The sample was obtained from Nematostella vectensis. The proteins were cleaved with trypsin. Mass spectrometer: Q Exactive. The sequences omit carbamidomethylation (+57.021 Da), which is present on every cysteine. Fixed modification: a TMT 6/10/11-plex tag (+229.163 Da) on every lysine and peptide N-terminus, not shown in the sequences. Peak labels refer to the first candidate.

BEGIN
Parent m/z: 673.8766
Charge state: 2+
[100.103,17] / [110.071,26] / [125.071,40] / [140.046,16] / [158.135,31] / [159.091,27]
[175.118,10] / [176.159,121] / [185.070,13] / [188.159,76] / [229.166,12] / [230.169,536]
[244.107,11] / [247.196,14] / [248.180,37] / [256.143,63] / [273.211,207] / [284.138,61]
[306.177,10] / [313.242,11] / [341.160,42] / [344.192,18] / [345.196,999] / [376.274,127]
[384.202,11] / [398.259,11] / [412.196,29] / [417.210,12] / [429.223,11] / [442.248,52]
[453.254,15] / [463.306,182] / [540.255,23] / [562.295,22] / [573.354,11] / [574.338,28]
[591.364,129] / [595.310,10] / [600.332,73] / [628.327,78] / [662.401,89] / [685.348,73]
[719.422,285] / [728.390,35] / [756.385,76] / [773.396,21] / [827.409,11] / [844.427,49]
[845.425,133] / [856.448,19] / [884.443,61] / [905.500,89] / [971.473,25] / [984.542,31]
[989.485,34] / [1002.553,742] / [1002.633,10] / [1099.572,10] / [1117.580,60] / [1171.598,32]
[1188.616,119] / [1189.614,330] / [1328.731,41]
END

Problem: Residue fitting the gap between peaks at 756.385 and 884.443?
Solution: The spacing of 128.058 matches glutamine (Q), whose residue mass is 128.059.

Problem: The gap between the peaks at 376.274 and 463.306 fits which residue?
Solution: That is a gap of 87.032, so it matches serine (S) (residue mass 87.032).

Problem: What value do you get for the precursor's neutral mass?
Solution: 1345.739 Da = 2 × (m/z − 1.00728).

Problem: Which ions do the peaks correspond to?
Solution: y1+ +K at 376.274 | y2+ +S at 463.306 | y3+ +Q at 591.364 | y4+ +A at 662.401 | y5+ +G at 719.422 | y6+ +W at 905.500 | y6++ at 453.254 | y7+ +P at 1002.553 | b1+ +D at 345.196 | b2+ +P at 442.248 | b3+ +W at 628.327 | b4+ +G at 685.348 | b5+ +A at 756.385 | b6+ +Q at 884.443 | b7+ +S at 971.473 | y3-H2O+ at 573.354 | y3-NH3+ at 574.338 | y7-H2O+ at 984.542 | a3+ at 600.332 | a5+ at 728.390 | a6+ at 856.448 | int WG at 244.107 | int PW-CO at 256.143 | int PW at 284.138 | int PWG at 341.160 | int PWGA at 412.196 | int PWGAQ at 540.255 | immonium W at 159.091 | whole tag at 230.169

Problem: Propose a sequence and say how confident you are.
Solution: {"DPWGAQSK": 0.99}

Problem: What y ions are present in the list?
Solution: y1, y2, y3, y4, y5, y6 and y7.